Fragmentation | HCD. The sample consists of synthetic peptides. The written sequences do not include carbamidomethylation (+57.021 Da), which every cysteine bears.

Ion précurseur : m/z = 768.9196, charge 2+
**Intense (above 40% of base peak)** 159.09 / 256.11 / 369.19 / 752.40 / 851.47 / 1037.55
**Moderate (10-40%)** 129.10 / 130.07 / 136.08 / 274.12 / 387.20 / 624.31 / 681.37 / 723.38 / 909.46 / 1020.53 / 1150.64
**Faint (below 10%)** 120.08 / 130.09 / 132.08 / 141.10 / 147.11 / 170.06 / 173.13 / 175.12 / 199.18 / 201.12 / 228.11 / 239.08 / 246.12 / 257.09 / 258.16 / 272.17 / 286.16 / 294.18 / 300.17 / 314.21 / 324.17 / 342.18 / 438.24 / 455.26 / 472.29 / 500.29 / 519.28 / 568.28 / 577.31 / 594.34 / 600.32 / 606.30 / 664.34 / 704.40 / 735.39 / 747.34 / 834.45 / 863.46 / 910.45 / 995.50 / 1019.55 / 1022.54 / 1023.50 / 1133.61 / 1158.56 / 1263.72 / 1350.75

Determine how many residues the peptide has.
A total of 12 residues.

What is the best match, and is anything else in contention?
WSLIWVASRYQK
Reliability: confident, 99%

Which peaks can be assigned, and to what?
- 1037.55: y8
- 369.19: b3-H2O
- 851.47: y7
- 256.11: b2-H2O
- 752.40: y6
- 159.09: imm. W
- 274.12: b2
- 1150.64: y9
- 387.20: b3
- 681.37: y5
- 136.08: imm. Y
- 1020.53: y8-NH3
- 129.10: y1-H2O
- 1263.72: y10
- 147.11: y1
- 1350.75: y11
- 834.45: y7-NH3
- 300.17: internal IW
- 472.29: a4
- 246.12: a2
- 201.12: internal SL
- 500.29: b4
- 130.09: y1-NH3
- 258.16: internal WV-CO
- 438.24: y3
- 286.16: internal WV
- 1019.55: y8-H2O
- 664.34: y5-NH3
- 519.28: y8++
- 577.31: y4-NH3
- 594.34: y4
- 173.13: internal SL-CO
- 272.17: internal IW-CO
- 1133.61: y9-NH3